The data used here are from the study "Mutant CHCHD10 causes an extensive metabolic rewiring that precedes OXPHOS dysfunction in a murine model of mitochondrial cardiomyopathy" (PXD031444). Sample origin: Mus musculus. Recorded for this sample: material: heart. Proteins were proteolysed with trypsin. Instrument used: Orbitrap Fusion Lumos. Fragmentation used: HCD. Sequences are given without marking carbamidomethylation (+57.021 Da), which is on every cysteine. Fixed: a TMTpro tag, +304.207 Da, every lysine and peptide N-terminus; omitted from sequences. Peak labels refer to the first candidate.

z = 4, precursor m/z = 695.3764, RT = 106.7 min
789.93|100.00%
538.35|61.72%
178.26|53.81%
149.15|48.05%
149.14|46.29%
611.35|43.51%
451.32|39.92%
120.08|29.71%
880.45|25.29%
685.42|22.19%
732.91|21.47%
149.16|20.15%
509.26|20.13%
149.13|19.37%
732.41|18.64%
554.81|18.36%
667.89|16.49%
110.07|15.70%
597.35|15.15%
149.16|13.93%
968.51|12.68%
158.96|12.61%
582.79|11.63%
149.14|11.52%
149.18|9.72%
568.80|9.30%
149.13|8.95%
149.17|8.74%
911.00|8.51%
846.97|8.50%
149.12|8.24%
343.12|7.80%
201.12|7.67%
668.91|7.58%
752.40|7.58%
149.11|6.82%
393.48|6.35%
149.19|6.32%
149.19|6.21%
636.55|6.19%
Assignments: 451.32: y1; 538.35: y2; 685.42: y3; 554.81: b7 2+; 611.35: b8 2+; 667.89: b9 2+; 732.41: b10 2+; 789.93: b11 2+; 911.00: b13 2+; 968.51: b14 2+; 120.08: immonium F; 732.91: b10 2+ isotope
Putative IDs:
#1 RLDFTGNLIEDIEDGTFSK [confident]
Modifications: only the fixed ones; Precursor mass error: +1.2 ppm; Cleavages seen: 10 of 18; Taxon: Mus musculus; Measured neutral mass: 2777.476 Da; Order not fixed by the main ion series: R1-N7, I12-E13, G15-T16